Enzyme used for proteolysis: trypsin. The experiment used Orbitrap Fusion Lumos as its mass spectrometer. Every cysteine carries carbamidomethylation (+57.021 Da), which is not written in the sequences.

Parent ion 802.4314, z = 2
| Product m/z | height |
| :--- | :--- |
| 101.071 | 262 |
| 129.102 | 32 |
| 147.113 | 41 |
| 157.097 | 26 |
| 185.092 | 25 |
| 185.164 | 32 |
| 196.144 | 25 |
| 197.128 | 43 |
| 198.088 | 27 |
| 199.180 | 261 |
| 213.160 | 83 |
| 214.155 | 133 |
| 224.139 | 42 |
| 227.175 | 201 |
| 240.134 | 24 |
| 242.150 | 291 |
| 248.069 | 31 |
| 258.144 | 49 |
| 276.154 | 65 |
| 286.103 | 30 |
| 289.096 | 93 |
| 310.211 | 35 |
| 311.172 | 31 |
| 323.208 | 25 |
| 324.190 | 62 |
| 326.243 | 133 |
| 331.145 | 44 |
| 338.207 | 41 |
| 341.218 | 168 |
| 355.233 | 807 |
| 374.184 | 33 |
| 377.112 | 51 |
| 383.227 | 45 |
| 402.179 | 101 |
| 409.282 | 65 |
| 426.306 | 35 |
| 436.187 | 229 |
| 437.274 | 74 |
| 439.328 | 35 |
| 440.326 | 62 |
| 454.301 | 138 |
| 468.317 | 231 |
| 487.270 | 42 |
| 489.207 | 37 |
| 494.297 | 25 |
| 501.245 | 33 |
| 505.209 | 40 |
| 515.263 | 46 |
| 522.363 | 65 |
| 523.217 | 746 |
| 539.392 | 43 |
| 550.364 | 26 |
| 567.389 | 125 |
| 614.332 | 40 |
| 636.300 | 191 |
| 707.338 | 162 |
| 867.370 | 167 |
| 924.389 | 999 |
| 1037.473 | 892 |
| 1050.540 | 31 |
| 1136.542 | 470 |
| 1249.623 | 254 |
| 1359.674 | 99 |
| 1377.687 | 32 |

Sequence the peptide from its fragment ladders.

Neutral mass 1602.848 Da (precursor m/z 802.4314, 2+).

y-ion ladder, read starting at the C-terminus, from H2O plus a proton (19.018):
y1 147.113: +128.095 = K
y2 276.154: +129.041 = E
y3 436.187: +160.033 = C(+57.02)
y4 523.217: +87.030 = S
y5 636.300: +113.083 = L/I
y6 707.338: +71.038 = A
y7 867.370: +160.032 = C(+57.02)
y8 924.389: +57.019 = G
y9 1037.473: +113.084 = L/I
y10 1136.542: +99.069 = V
y11 1249.623: +113.081 = L/I
y12 1377.687: +128.064 = Q
End of the y ladder to MH+: 226.17 = maybe L/I + L/I

b series from the N-terminal end, starting value H+ (1.007):
b2 227.175: +226.168 = maybe L/I + L/I
b3 355.233: +128.058 = Q
b4 468.317: +113.084 = L/I
b5 567.389: +99.072 = V

What the steps support is (226.168 Da)QLVLGCALSCEK; they leave the rest open. Leu and Ile weigh the same, so both are written L.

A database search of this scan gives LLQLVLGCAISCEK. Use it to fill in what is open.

226.168 = LL (calculated 226.168)
Its calculated mass is 1602.847 Da, and the precursor gives 1602.848.

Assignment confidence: 99%
Fragment annotation:
101.07: immonium Q
129.10: y1-H2O+
147.11: y1+
185.16: LV-CO internal
199.18: a2+
213.16: LV internal
214.16: LQ-CO internal
227.18: b2+
242.15: LQ internal
248.07: SC internal
258.14: y2-H2O+
276.15: y2+
289.10: GCA internal
326.24: LVL internal
331.15: LGC internal
338.21: b3-NH3+
341.22: QLV internal
355.23: b3+
377.11: SCE internal
402.18: LGCA internal
436.19: y3+
440.33: a4+
454.30: LQLV internal
468.32: b4+
505.21: y4-H2O+
523.22: y4+
539.39: a5+
550.36: b5-NH3+
567.39: b5+
636.30: y5+
707.34: y6+
867.37: y7+
924.39: y8+
1037.47: y9+
1136.54: y10+
1249.62: y11+
1359.67: y12-H2O+
1377.69: y12+